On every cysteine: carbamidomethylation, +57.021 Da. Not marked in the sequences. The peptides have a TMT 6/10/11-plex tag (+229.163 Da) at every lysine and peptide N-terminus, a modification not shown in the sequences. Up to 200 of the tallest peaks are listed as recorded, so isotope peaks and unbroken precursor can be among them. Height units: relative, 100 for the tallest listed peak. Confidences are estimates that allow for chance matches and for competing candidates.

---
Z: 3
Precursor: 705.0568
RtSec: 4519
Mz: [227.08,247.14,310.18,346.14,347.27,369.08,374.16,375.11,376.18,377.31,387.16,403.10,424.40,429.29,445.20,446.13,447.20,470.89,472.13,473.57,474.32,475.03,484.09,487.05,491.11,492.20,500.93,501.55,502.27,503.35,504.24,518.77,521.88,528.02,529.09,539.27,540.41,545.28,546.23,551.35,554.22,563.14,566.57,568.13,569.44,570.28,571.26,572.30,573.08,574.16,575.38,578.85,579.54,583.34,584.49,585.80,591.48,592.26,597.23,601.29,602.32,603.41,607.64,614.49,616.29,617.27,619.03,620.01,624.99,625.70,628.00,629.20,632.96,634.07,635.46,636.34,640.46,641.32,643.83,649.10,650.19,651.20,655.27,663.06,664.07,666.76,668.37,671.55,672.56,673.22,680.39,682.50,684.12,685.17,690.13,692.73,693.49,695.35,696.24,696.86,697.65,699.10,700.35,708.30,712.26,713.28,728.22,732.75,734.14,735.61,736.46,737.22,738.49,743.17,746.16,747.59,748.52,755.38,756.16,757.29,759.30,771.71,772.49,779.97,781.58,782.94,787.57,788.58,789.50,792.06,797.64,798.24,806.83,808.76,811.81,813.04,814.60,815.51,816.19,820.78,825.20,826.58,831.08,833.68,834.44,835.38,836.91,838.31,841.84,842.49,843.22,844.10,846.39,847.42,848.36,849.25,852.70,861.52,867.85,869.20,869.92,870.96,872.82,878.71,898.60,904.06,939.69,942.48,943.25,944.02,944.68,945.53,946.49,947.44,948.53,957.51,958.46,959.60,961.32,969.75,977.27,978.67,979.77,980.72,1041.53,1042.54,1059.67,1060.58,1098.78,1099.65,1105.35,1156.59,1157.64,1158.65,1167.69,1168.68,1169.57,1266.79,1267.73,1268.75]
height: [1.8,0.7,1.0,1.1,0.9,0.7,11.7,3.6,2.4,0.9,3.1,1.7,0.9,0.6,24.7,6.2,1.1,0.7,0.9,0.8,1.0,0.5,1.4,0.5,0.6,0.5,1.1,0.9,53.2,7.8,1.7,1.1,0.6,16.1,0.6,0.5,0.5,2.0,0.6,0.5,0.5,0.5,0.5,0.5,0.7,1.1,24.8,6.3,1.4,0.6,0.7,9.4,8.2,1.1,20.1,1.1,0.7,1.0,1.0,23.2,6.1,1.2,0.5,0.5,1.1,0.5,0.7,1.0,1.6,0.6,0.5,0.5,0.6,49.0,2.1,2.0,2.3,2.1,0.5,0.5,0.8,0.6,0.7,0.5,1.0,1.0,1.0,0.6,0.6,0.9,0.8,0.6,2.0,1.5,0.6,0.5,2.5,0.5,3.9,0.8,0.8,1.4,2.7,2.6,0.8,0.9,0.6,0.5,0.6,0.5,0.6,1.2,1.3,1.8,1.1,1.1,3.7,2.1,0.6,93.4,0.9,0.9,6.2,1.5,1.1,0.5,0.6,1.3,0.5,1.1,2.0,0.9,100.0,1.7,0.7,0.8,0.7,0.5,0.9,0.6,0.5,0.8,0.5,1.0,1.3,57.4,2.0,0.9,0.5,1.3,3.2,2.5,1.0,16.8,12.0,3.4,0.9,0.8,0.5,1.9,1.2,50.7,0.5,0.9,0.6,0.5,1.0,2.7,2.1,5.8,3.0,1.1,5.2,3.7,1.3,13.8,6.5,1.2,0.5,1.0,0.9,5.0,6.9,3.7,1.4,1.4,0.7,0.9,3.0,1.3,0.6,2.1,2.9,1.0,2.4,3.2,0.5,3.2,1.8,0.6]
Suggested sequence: ELVPSSDPIVFVVGAFAH
Match confidence: near certain
Other candidates: none close
Formula: C97[13C]4H154N21[15N]O27 | Error: +1.3 ppm | Share of listed intensity explained: 75% | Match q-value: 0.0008 | From protein: Ribosomal RNA small subunit methyltransferase NEP1 (EMG1, Q92979) | Organism: Homo sapiens | Observed mass: 2112.149 Da | Specificity: one end was not made by the enzyme | Residues the ladder does not order: E1-V3, P4-S5, S6-D7
Labelled peaks:
- 374.16: y3 +FAH
- 445.20: y4 +A
- 502.27: y5 +G
- 601.29: y6 +V
- 700.35: y7 +V
- 847.42: y8 +F
- 946.49: y9 +V
- 1156.59: y11 +PI
- 578.85: y11²⁺
- 571.26: b3 +ELV
- 755.38: b5 +PS
- 957.51: b7 +SD
- 528.02: b8²⁺ +P
- 1167.69: b9 +I
- 584.49: b9²⁺
- 1266.79: b10 +V
- 634.07: b10²⁺
- 757.29: b12²⁺ +FV
- 806.83: b13²⁺ +V
- 835.38: b14²⁺ +G
- 870.96: b15²⁺ +A
- 944.02: b16²⁺ +F
- 979.77: b17²⁺ +A
- 375.11: y3 13C
- 446.13: y4 13C
- 503.35: y5 13C
- 572.30: b3 13C
- 602.32: y6 13C
- 947.44: y9 13C
- 958.46: b7 13C
- 1267.73: b10 13C

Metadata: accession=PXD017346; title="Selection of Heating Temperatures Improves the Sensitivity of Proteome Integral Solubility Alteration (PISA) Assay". The biological material was derived from Homo sapiens. Sample details: material: cell line lysate. Enzymatic digestion was performed using trypsin. Recorded with CID fragmentation (instrument: Orbitrap Fusion). Expect fragment mass errors of up to 0.5 m/z.